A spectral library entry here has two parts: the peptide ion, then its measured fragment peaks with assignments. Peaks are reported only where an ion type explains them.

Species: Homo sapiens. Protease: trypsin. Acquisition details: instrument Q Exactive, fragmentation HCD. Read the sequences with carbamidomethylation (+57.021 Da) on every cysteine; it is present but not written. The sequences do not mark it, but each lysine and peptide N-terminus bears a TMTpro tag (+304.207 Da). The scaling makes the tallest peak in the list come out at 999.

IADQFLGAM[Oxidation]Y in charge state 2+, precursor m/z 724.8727
101.071	98	Q immonium
120.081	999	F immonium
136.076	231	Y immonium
171.112	51	int LG
187.072	43	int AD
219.080	81	int AM[Oxidation]
242.150	66	int LGA
244.093	44	int DQ
265.118	399	y2-CH4SO
276.101	113	int GAM[Oxidation]
305.214	197	whole tag
329.116	275	y2
336.154	69	y3-CH4SO
390.303	199	a1
393.176	66	y4-CH4SO
418.298	617	b1
489.335	206	b2
604.362	490	b3
704.427	101	a4
732.421	989	b4
851.495	183	a5
862.465	41	b5-NH3
879.489	527	b5
992.573	61	b6
1049.594	84	b7
Probability: 0.99

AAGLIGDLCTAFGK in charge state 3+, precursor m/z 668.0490
120.081	307	F immonium
171.113	30	int GL
286.140	160	int IGD
305.214	135	whole tag
315.112	35	int CTA-H2O
333.123	27	int CTA
348.256	24	a1
376.252	113	b1
447.288	77	b2
451.320	284	y1
504.310	315	b3
508.341	510	y2
589.400	124	a4
617.394	999	b4
655.410	319	y3
702.481	28	a5
726.447	113	y4
730.478	223	b5
787.504	44	b6
827.492	51	y5
902.526	676	b7
1015.609	79	b8
Probability: 0.99

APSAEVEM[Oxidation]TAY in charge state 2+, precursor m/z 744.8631
102.055	163	E immonium
136.076	39	Y immonium
145.097	78	int TA-CO
157.097	19	int PS-CO
167.081	61	int PS-H2O
173.092	70	int TA
182.081	76	y1
185.092	30	int PS
201.087	38	int AE
201.123	20	int EV-CO
211.108	17	int EV-H2O
221.095	27	int M[Oxidation]T-CO
229.118	67	int EV
231.080	163	int M[Oxidation]T-H2O
238.118	31	int PSA-H2O
249.090	90	int M[Oxidation]T
253.118	33	y2
256.129	26	int PSA
259.074	127	int EM[Oxidation]-H2O
277.085	76	int EM[Oxidation]
305.214	61	whole tag
348.256	98	a1
358.142	19	int VEM[Oxidation]-H2O
376.153	22	int VEM[Oxidation]
376.251	621	b1
385.173	48	int PSAE
484.241	18	int PSAEV
542.325	81	b3-H2O
560.336	131	b3
603.378	45	a4
613.362	40	b4-H2O
631.373	316	b4
732.420	91	a5
742.408	17	b5-H2O
760.415	999	b5
831.488	59	a6
841.474	23	b6-H2O
859.483	241	b6
960.530	21	a7
970.515	17	b7-H2O
988.526	156	b7
Probability: 0.99